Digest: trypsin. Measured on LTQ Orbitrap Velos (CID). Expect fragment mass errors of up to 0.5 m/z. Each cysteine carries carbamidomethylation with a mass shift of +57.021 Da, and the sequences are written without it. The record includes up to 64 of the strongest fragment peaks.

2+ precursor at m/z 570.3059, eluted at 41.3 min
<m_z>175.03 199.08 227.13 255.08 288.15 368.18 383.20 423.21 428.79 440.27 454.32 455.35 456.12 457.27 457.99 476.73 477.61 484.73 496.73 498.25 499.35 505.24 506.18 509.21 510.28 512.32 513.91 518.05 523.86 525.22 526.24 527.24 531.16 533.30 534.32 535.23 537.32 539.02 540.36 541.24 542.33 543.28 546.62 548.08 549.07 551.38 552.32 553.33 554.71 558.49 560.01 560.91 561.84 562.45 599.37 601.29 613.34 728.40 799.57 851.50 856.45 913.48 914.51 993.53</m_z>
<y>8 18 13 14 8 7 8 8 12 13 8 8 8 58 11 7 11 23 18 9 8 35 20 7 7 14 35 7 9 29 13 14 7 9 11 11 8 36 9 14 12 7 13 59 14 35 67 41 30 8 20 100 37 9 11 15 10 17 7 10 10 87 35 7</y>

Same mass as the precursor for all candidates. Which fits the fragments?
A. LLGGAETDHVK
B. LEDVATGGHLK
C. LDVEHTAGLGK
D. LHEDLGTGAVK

A fits best. Number of matched b and y ions: 13 for A, 5 for B, 6 for C and 3 for D.

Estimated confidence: 0.99
Ions assigned: {"y3": 383.20, "y4": 498.25, "y5": 599.37, "y6": 728.40, "y7": 799.57, "y8": 856.45, "y8^2": 428.79, "y9": 913.48, "y9^2": 457.27, "y10^2": 513.91, "b2": 227.13, "b6": 541.24, "b10": 993.53, "a2": 199.08, "p-18^2": 560.91, "y9 isotope": 914.51}